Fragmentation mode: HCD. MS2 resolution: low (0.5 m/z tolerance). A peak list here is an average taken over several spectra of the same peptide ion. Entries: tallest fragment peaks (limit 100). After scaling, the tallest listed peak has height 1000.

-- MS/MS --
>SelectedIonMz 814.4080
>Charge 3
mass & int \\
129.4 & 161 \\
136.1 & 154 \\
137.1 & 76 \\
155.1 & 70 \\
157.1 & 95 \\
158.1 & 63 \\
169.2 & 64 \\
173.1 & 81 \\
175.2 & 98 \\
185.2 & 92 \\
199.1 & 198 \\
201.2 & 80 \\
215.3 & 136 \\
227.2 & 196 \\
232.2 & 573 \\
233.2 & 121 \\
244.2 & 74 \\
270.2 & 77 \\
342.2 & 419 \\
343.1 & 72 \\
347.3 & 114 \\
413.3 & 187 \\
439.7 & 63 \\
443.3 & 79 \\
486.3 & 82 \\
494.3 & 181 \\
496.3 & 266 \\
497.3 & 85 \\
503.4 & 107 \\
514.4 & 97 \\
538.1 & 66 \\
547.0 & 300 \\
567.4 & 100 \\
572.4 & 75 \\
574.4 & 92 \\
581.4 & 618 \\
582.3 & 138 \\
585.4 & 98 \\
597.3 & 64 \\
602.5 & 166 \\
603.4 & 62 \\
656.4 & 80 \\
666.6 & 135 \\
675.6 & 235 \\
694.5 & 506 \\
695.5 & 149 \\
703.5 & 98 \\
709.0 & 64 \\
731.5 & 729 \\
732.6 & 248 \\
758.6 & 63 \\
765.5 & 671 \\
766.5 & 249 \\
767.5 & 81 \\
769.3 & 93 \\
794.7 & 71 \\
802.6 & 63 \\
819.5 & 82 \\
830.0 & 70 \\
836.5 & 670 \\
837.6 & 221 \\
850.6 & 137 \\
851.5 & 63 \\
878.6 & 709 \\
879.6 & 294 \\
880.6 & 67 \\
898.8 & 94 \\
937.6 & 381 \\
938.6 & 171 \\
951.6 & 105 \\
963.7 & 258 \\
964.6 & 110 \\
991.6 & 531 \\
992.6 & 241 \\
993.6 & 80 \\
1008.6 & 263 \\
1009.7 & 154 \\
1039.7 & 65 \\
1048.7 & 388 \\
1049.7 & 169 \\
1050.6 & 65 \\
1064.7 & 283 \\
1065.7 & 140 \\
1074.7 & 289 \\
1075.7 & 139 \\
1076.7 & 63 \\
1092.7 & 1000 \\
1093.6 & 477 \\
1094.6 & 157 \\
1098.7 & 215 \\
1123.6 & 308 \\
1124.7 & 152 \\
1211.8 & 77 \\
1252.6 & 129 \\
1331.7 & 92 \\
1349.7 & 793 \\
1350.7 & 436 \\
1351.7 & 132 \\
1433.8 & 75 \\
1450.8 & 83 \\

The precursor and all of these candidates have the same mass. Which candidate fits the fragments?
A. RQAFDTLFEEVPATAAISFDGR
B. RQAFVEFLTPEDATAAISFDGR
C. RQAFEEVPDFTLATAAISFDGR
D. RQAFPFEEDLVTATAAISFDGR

B, sequence RQAFVEFLTPEDATAAISFDGR.

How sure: 99%
Peaks accounted for:
175.2  y1
232.2  y2
347.3  y3
486.3  b4-NH3
494.3  y4
496.3  b8^2
503.4  b4
547.0  b9^2
574.4  a5
581.4  y5
582.3  y5 iso1
585.4  b5-NH3
602.5  b5
603.4  b5 iso1
666.6  y13-H2O^2
675.6  y13^2
694.5  y6
695.5  y6 iso1
703.5  a6
731.5  b6
732.6  b6 iso1
765.5  y7
766.5  y7 iso1
794.7  b14-H2O^2
819.5  y8-NH3
830.0  b15-H2O^2
836.5  y8
837.6  y8 iso1
850.6  a7
878.6  b7
879.6  b7 iso1
937.6  y9
938.6  y9 iso1
963.7  a8
991.6  b8
992.6  b8 iso1
1008.6  y10
1009.7  y10 iso1
1064.7  a9
1074.7  b9-H2O
1092.7  b9
1093.6  b9 iso1
1123.6  y11
1124.7  y11 iso1
1252.6  y12
1331.7  y13-H2O
1349.7  y13
1350.7  y13 iso1
1433.8  b12
1450.8  y14